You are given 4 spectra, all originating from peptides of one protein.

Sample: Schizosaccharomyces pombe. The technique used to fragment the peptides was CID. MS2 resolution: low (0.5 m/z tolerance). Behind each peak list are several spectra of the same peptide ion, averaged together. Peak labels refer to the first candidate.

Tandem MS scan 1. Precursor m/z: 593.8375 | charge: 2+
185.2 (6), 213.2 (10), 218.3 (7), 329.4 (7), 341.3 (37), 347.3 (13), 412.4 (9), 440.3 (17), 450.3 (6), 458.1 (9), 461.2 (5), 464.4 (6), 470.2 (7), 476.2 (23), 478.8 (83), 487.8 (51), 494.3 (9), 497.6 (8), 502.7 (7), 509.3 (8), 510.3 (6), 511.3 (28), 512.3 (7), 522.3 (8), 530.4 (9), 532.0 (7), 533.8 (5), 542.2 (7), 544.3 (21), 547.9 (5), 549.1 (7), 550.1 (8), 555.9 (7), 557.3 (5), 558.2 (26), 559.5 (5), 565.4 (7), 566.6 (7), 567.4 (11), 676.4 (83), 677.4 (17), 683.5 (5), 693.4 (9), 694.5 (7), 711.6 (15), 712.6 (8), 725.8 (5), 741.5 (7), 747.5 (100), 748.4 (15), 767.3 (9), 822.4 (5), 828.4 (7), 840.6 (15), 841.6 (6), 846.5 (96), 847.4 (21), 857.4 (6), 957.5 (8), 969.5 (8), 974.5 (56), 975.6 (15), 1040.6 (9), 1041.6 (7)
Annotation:
185.2	a2
213.2	b2
218.3	y2
341.3	b3
347.3	y3
412.4	a4
440.3	b4
476.2	y4
478.8	y9-18^2
487.8	y9^2
494.3	b5-17
511.3	b5
512.3	b5 isotope
544.3	y10^2
676.4	y6
677.4	y6 isotope
683.5	a7
693.4	b7-18
711.6	b7
712.6	b7 isotope
747.5	y7
748.4	y7 isotope
822.4	b8-18
828.4	y8-18
840.6	b8
841.6	b8 isotope
846.5	y8
847.4	y8 isotope
957.5	y9-17
969.5	b9
974.5	y9
975.6	y9 isotope
1040.6	b10
1041.6	b10 isotope
Matches:
- VLQVASLEEAK (99%)

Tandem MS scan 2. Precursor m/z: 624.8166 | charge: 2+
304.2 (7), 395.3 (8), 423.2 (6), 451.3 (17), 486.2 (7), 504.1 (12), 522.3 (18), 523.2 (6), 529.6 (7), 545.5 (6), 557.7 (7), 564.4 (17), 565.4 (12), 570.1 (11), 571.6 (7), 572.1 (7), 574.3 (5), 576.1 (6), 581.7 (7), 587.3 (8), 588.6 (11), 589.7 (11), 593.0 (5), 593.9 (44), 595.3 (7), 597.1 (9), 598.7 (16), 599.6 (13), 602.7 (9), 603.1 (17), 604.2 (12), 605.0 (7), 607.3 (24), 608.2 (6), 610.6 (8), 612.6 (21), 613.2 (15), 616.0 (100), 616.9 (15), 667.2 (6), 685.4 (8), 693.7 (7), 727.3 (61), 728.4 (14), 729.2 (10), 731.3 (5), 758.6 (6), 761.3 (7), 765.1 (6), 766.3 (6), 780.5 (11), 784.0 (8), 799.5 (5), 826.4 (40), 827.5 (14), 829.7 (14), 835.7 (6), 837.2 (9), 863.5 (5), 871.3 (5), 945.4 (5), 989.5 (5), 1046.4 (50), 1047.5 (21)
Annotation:
304.2	y2
395.3	a4
423.2	b4
451.3	y3
504.1	b5-18
522.3	b5
523.2	b5 isotope
564.4	y4
574.3	y9^2
616.0	prec-18^2
667.2	b6-18
685.4	b6
727.3	y5
728.4	y5 isotope
780.5	b7-18
826.4	y6
827.5	y6 isotope
945.4	b8
989.5	y7
1046.4	y8
1047.5	y8 isotope
Matches:
- TTGYVYLFER (99%)

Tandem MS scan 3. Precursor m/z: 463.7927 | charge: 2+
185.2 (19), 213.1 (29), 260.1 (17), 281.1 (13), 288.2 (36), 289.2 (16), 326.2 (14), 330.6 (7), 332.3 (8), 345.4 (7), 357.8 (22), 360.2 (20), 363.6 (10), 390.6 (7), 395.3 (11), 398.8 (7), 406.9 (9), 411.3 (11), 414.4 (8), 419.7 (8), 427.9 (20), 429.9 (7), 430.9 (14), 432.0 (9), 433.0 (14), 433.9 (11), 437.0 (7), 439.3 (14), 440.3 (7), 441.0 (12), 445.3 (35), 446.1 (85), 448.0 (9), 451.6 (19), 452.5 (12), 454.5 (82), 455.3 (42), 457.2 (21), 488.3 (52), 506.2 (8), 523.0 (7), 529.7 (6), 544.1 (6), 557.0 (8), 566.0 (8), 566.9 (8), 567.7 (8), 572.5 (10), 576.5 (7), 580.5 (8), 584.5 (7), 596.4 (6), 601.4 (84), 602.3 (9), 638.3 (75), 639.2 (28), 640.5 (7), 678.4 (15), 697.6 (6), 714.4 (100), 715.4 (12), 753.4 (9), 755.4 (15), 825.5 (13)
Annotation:
185.2	a2
213.1	b2
326.2	b3
357.8	y6^2
360.2	y3
411.3	a4
414.4	y7^2
439.3	b4
454.5	prec-18^2
488.3	y4
601.4	y5
602.3	y5 isotope
638.3	b6
639.2	b6 isotope
714.4	y6
715.4	y6 isotope
Matches:
- VLILQANR (99%)

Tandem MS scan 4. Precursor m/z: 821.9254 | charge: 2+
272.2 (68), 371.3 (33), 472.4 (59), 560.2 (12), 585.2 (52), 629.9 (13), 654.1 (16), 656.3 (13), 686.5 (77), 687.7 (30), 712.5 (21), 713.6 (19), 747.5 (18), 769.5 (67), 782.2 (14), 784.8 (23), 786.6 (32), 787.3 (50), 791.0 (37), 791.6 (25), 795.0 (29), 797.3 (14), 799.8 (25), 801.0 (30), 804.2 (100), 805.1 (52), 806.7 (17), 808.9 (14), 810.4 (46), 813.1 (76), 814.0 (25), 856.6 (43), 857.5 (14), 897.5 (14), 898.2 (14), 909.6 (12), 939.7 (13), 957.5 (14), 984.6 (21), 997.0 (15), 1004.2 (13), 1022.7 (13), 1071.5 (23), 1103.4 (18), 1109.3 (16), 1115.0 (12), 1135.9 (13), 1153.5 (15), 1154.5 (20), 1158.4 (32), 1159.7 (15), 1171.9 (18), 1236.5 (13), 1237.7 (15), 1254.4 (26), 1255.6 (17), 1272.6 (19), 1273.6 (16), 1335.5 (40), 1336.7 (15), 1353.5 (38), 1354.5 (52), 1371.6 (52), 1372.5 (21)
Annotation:
272.2	y2
371.3	y3
472.4	y4
585.2	y5
686.5	y6
787.3	b7
813.1	prec-18^2
856.6	y8
857.5	y8 isotope
957.5	b9
984.6	y9
1071.5	y10
1153.5	b11-18
1154.5	b11-17
1158.4	y11
1272.6	b12
1273.6	b12 isotope
1371.6	b13
1372.5	b13 isotope
Matches:
- YSSFSSQGLTLTVPR (99%)

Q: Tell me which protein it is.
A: Ubiquitin carboxyl-terminal hydrolase 14 (ubp14, Q11119).

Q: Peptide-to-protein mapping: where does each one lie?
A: YSSFSSQGLTLTVPR (452-466), VLILQANR (521-528), VLQVASLEEAK (753-763), TTGYVYLFER (764-773).

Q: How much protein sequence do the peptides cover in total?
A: The protein has 775 residues and they cover 44 of them (6%).